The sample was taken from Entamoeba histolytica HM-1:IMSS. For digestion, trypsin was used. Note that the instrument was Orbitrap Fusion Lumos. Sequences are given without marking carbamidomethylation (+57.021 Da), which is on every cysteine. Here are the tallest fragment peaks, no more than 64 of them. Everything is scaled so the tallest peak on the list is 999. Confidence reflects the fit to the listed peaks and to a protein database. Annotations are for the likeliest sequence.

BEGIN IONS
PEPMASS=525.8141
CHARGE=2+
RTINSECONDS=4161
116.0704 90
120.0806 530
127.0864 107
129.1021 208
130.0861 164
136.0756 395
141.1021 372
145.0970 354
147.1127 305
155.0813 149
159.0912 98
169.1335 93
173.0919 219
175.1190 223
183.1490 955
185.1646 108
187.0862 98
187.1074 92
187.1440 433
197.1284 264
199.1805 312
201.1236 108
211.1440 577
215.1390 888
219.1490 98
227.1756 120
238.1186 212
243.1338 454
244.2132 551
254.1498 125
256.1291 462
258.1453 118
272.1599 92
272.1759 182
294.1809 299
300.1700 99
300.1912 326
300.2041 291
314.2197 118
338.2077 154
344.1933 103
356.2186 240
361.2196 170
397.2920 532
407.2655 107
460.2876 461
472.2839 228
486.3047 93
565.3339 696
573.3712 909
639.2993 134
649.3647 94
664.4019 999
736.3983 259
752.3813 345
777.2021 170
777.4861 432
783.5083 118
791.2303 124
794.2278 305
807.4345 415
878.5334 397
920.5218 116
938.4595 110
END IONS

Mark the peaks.
147.1127  y1 +K
294.1809  y2 +F
407.2655  y3 +L
565.3339  y5 +GT
664.4019  y6 +V
777.4861  y7 +L
878.5334  y8 +T
173.0919  b2 +AT
129.1021  y1-H2O
130.0861  y1-NH3
155.0813  b2-H2O
256.1291  b3-H2O
145.0970  a2
254.1498  GTL-H2O internal
258.1453  VGT internal
272.1599  GTL internal
120.0806  immonium F

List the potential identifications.
1. ATTLVGTLFK, probability 99%